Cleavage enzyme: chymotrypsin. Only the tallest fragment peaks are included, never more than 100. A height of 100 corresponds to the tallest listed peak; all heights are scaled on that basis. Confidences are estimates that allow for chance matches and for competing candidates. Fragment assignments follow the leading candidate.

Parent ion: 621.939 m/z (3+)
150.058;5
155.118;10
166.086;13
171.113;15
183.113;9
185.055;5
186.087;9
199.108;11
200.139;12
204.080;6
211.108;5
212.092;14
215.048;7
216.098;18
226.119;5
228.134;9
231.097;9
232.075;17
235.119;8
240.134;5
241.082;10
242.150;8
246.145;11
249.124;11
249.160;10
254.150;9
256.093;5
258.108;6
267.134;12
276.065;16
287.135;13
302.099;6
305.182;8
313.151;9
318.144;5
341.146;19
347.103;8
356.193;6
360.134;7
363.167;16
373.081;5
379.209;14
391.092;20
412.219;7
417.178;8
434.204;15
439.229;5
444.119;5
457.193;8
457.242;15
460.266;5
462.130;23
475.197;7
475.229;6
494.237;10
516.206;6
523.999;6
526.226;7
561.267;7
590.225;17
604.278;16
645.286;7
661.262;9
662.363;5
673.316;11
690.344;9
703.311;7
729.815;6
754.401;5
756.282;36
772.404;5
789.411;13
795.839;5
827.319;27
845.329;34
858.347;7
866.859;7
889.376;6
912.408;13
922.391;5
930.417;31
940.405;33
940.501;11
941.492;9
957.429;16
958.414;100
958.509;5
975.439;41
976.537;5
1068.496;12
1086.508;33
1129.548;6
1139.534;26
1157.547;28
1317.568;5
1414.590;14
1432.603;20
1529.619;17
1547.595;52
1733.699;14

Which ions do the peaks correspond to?
246.145 is y2, 845.329 is b7, 958.414 is b8, 1086.508 is b9, 1157.547 is b10, 1317.568 is b11, 1432.603 is b12, 866.859 is b15 2+, 228.134 is y2-H2O, 889.376 is y8-NH3, 241.082 is b2-H2O, 526.226 is b4-H2O, 756.282 is b6-H2O, 827.319 is b7-H2O, 940.405 is b8-H2O, 1068.496 is b9-H2O, 1139.534 is b10-H2O, 1414.590 is b12-H2O, 1529.619 is b13-H2O, 858.347 is b15-NH3 2+, 231.097 is a2, 930.417 is a8, 1129.548 is a10, 302.099 is DDA internal, 347.103 is AC[Carbamidomethyl]D internal, 391.092 is C[Carbamidomethyl]DD internal, 462.130 is AC[Carbamidomethyl]DD internal, 475.197 is KAC[Carbamidomethyl]D internal, 516.206 is ERDD internal

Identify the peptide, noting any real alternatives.
EEERDDALKAC[Carbamidomethyl]DDANI
ID confidence: secure, 99%